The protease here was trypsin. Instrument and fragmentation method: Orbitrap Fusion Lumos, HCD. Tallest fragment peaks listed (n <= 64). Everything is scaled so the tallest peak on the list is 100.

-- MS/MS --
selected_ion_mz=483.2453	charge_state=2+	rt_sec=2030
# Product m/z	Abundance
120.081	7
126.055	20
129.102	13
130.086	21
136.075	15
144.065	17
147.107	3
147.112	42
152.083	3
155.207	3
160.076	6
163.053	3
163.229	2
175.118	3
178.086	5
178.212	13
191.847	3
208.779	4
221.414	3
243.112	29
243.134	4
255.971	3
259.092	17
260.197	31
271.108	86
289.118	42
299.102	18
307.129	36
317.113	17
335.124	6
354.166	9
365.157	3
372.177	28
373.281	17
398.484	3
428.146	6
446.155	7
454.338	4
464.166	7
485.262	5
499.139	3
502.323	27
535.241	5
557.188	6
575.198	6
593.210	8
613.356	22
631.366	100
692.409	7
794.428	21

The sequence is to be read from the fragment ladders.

For precursor m/z 483.2453 and charge 2+: neutral mass 964.476 Da.

y series read C-terminus first; origin at water plus a proton (19.018):
y1 147.112: +128.094 = K
y2 260.197: +113.085 = L/I
y3 373.281: +113.084 = L/I
y4 502.323: +129.042 = E
y5 631.366: +129.043 = E
y6 794.428: +163.062 = Y
Going from the last y ion to the whole peptide (MH+): 171.06 = a mass that would fit G + N

b series, read from the N-terminus, beginning at a proton (1.007):
b? 335.124: +334.117 = a gap that this step does not resolve
b? 464.166: +129.042 = E
b? 593.210: +129.044 = E
What is left from the last b ion to MH+ less water: 354.26 = a gap that this step does not resolve

Together the steps give {171.06}YEELLK, with each open stretch written as its mass. I and L are not distinguished.

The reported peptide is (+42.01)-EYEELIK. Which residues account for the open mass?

171.06: (+42.01)-E, 171.053 by calculation
Peptide mass: 964.475 Da (calculated).

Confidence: strong, 85%
Annotation: 129.102 = y(1)-H2O, 130.086 = y(1)-NH3, 136.075 = immonium Y, 144.065 = a(1), 147.112 = y(1), 243.134 = EL internal, 259.092 = EE internal, 260.197 = y(2), 307.129 = a(2), 317.113 = b(2)-H2O, 335.124 = b(2), 354.166 = EEL-H2O internal, 372.177 = EEL internal, 373.281 = y(3), 446.155 = b(3)-H2O, 464.166 = b(3), 485.262 = EELI internal, 502.323 = y(4), 535.241 = YEEL internal, 575.198 = b(4)-H2O, 593.210 = b(4), 613.356 = y(5)-H2O, 631.366 = y(5), 794.428 = y(6)